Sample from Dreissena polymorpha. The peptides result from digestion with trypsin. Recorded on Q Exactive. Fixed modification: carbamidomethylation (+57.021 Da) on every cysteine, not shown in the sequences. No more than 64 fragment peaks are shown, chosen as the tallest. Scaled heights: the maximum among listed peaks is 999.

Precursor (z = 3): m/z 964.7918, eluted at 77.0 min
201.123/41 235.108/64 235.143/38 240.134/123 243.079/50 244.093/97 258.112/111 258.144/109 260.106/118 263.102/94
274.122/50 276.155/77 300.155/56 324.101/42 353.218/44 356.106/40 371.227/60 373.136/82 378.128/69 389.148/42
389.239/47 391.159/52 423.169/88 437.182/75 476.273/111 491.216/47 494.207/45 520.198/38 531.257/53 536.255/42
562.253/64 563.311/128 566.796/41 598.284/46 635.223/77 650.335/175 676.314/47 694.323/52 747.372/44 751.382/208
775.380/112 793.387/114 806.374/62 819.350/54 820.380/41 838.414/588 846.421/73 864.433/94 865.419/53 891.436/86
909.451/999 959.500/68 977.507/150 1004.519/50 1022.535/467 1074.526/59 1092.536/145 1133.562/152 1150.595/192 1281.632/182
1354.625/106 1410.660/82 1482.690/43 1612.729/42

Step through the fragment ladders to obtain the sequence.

Precursor at m/z 964.7918 and 3+, hence neutral mass 2891.354 Da.

y-ion ladder, read starting at the C-terminus, from H2O plus a proton (19.018):
y2 276.155: +257.137 = maybe E + K, or R + T; order not shown
y3 389.239: +113.084 = L/I
y4 476.273: +87.034 = S
y6 650.335: +174.062 = a gap consistent with S + S
y7 751.382: +101.047 = T
y8 838.414: +87.032 = S
y9 909.451: +71.037 = A
y10 1022.535: +113.084 = L/I
y11 1150.595: +128.060 = Q
y12 1281.632: +131.037 = M
y13 1410.660: +129.028 = E
Step from the last y ion to MH+: 1481.70 = an unassigned stretch

b series, read from the N-terminus, starting from a proton (1.007):
b2 258.144: +257.137 = maybe E + K, or R + T; order not shown
b3 371.227: +113.083 = L/I
b4 531.257: +160.030 = C(+57.02)
b5 694.323: +163.066 = Y
b6 793.387: +99.064 = V
b7 864.433: +71.046 = A
b8 977.507: +113.074 = L/I
b9 1092.536: +115.029 = D
b11 1354.625: +262.089 = maybe D + F, or M + M; order not shown
b12 1482.690: +128.065 = Q

Combined: <gap 257.137>LCYVALD<gap 262.089>QEMQLAST<gap 174.062>SL<gap 257.137>. These steps give only the mass of each gap. I and L are not distinguished.

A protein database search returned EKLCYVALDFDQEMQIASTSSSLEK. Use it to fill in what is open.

EK accounts for the 257.137 gap (calc. 257.138).
FD accounts for the 262.089 gap (calc. 262.095).
SS accounts for the 174.062 gap (calc. 174.064).
EK accounts for the 257.137 gap (calc. 257.138).
Peptide mass: 2891.357 Da (calculated).

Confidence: high
Peak assignments:
201.123 internal SL
235.108 internal DF-CO
240.134 b2-H2O
244.093 internal DQ
258.144 b2
260.106 internal MQ
263.102 internal DF
274.122 internal LC
276.155 y2
300.155 internal ALD
324.101 internal CY
353.218 b3-H2O
371.227 b3
373.136 internal DQE
378.128 internal DFD
389.148 internal QEM
389.239 y3
391.159 internal FDQ
423.169 internal CYV
437.182 internal LCY
476.273 y4
491.216 internal LDFD
494.207 internal CYVA
531.257 b4
536.255 internal LCYV
566.796 y11-H2O(2+)
650.335 y6
676.314 b5-H2O
694.323 b5
751.382 y7
775.380 b6-H2O
793.387 b6
806.374 b13(2+)
838.414 y8
846.421 b7-H2O
864.433 b7
891.436 y9-H2O
909.451 y9
959.500 b8-H2O
977.507 b8
1004.519 y10-H2O
1022.535 y10
1074.526 b9-H2O
1092.536 b9
1133.562 y11-NH3
1150.595 y11
1281.632 y12
1354.625 b11
1410.660 y13
1482.690 b12